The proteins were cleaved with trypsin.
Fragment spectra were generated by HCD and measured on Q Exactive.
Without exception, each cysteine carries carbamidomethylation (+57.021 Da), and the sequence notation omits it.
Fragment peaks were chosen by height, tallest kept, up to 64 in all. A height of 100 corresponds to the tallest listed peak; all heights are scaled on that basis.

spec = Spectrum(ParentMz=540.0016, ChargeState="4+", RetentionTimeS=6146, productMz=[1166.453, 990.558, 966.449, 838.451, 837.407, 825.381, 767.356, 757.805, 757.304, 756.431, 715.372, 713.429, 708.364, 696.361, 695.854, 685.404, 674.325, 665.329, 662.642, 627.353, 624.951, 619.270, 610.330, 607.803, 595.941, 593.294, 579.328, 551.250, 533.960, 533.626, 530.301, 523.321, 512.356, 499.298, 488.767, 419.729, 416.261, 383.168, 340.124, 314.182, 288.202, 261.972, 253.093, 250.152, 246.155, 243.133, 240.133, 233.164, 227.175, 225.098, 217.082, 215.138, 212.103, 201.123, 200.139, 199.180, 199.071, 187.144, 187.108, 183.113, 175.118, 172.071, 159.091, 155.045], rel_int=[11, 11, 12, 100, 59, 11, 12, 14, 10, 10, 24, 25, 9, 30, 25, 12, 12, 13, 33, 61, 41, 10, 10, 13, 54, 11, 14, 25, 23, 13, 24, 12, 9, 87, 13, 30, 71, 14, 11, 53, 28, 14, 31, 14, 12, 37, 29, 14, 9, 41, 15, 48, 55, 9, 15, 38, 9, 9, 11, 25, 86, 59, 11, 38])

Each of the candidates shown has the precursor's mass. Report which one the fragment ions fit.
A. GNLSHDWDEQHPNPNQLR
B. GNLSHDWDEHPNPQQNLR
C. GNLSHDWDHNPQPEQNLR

Which one? A, GNLSHDWDEQHPNPNQLR.

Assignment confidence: very strong, 99%
Ions assigned: y1 175.118, y2 288.202, y3 416.261, y4 530.301, y5 627.353, y5^2 314.182, y7 838.451, y7^2 419.729, y11^2 674.325, y12^2 767.356, y14^3 595.941, y15^3 624.951, y16^3 662.642, b2 172.071, y5-NH3 610.330, y10-H2O^2 607.803, b2-NH3 155.045, b13-NH3^2 757.304, int LS-H2O 183.113, int LS 201.123, int PN 212.103, int SH 225.098, int HD 253.093, int SHD 340.124, W immonium 159.091, b13-NH3^2+i 757.805